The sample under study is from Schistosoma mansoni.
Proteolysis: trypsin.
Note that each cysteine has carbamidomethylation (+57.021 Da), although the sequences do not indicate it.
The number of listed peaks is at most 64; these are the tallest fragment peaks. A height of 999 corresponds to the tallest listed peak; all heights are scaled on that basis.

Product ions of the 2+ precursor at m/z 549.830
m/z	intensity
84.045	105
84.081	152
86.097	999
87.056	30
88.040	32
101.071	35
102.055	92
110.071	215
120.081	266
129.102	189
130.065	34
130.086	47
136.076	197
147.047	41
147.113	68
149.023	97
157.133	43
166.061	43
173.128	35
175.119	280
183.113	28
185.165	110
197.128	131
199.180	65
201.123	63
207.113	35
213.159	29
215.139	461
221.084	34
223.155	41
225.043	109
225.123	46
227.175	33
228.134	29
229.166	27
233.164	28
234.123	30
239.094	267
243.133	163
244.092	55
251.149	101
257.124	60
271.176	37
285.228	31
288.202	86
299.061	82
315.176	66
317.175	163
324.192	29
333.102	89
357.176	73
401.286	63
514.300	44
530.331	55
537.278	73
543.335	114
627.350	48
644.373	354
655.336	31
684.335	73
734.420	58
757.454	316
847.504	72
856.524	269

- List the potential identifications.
  EIVINELLR
Confidence: 99%

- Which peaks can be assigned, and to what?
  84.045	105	imm. E-H2O
84.081	152	?
86.097	999	imm. L/I
87.056	30	imm. N
88.040	32	?
101.071	35	?
102.055	92	a1
110.071	215	?
120.081	266	?
129.102	189	?
130.065	34	?
130.086	47	?
136.076	197	?
147.047	41	?
147.113	68	?
149.023	97	?
157.133	43	?
166.061	43	?
173.128	35	?
175.119	280	y1
183.113	28	?
185.165	110	internal-IV-CO
197.128	131	?
199.180	65	internal-LL-CO
201.123	63	?
207.113	35	?
213.159	29	internal-IV
215.139	461	a2
221.084	34	?
223.155	41	?
225.043	109	?
225.123	46	b2-H2O
227.175	33	internal-LL
228.134	29	internal-IN
229.166	27	?
233.164	28	?
234.123	30	?
239.094	267	?
243.133	163	b2
244.092	55	internal-NE
251.149	101	?
257.124	60	?
271.176	37	y2-NH3
285.228	31	?
288.202	86	y2
299.061	82	?
315.176	66	?
317.175	163	?
324.192	29	b3-H2O
333.102	89	?
357.176	73	internal-INE
401.286	63	y3
514.300	44	?
530.331	55	y4
537.278	73	?
543.335	114	?
627.350	48	y5-NH3
644.373	354	y5
655.336	31	?
684.335	73	?
734.420	58	?
757.454	316	y6
847.504	72	?
856.524	269	y7

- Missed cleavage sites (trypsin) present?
  It has none.

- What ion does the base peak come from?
  The peak at m/z 86.097 comes from imm. L/I, that is, the immonium ion of leucine or isoleucine.